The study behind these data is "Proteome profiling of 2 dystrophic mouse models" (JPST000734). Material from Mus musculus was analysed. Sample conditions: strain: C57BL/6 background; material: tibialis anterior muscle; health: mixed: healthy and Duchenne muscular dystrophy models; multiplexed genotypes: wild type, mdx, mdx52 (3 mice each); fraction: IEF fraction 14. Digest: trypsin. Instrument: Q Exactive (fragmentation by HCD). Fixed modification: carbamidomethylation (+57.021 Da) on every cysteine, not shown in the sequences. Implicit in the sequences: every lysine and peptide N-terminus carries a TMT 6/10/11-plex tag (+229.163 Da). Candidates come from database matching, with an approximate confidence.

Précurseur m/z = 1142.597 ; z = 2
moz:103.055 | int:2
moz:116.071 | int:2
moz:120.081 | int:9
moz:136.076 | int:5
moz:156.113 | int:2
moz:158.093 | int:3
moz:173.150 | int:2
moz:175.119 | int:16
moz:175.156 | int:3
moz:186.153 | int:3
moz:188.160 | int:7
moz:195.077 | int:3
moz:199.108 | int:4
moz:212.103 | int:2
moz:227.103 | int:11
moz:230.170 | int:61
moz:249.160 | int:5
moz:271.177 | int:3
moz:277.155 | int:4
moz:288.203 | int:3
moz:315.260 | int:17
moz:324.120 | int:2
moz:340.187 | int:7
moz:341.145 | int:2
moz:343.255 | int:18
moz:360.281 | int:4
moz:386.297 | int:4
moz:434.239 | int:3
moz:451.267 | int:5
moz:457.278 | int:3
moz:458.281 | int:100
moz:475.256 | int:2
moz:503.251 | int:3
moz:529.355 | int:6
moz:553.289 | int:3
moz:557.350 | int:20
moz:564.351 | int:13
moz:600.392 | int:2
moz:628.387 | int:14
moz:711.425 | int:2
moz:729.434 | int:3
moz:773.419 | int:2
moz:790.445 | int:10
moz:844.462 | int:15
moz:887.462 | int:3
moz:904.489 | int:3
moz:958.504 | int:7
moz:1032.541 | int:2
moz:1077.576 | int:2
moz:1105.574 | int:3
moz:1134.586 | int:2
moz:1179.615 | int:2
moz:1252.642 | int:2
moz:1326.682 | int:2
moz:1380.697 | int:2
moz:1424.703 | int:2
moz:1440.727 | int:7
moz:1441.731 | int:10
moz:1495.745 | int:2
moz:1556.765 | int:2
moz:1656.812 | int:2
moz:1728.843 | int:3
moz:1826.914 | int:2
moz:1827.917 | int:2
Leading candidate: LDVATDNFFQNPELYIR (near certain, 99%)
Calculated monoisotopic mass: 2283.1738 Da
Bond coverage: 15 of 16
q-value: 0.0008
Neutral mass: 2283.179 Da
Assignments: 458.281 b2; 230.170 whole tag; 557.350 b3; 343.255 b1; 315.260 a1; 175.119 y1; 844.462 b6; 628.387 b4; 564.351 y4; 227.103 internal-PE; 1441.731 y11 13C; 790.445 y6; 120.081 immonium F; 340.187 internal-PEL; 958.504 b7; 1440.727 y11; 529.355 a3; 249.160 internal-LY-CO; 451.267 y3; 136.076 immonium Y; 277.155 internal-LY; 199.108 internal-PE-CO; 904.489 y7; 1105.574 b8; 729.434 b5; 158.093 y1-NH3; 434.239 y3-NH3; 503.251 internal-PELY; 271.177 y2-NH3; 288.203 y2; 887.462 y7-NH3; 600.392 a4; 1252.642 b9; 1179.615 y9; 212.103 internal-NP; 1827.917 y15 13C; 341.145 internal-NPE; 711.425 b5-H2O; 773.419 y6-NH3; 1032.541 y8; 1380.697 b10; 1826.914 y15; 1656.812 y13; 1077.576 a8; 1326.682 y10